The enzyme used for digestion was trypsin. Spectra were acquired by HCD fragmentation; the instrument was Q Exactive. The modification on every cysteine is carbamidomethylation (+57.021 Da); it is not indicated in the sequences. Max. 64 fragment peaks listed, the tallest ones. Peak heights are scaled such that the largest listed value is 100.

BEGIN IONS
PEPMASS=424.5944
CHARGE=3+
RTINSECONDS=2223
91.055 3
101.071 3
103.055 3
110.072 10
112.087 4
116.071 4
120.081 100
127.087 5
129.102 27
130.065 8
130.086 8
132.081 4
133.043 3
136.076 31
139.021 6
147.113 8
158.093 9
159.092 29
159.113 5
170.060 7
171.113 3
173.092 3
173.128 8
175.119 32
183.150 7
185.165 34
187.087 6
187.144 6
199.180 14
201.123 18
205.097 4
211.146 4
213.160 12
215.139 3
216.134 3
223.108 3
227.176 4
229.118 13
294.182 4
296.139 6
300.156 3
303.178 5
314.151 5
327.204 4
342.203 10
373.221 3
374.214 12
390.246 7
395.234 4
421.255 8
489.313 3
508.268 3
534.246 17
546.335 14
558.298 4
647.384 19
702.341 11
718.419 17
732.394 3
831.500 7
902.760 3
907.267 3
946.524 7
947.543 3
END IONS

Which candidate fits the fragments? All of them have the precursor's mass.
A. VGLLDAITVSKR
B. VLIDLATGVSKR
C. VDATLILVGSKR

Answer: B (VLIDLATGVSKR). The number of matched b and y ions is 3 for A, 9 for B and 3 for C.

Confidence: firm
Assigned peaks: immonium R-NH3 at 112.087, y1-NH3 at 158.093, y1 at 175.119, a2 at 185.165, b2 at 213.160, internal DLA at 300.156, internal LID at 342.203, y3-NH3 at 373.221, y3 at 390.246, y4 at 489.313, y5 at 546.335, y6 at 647.384, y7 at 718.419, y8 at 831.500, y9 at 946.524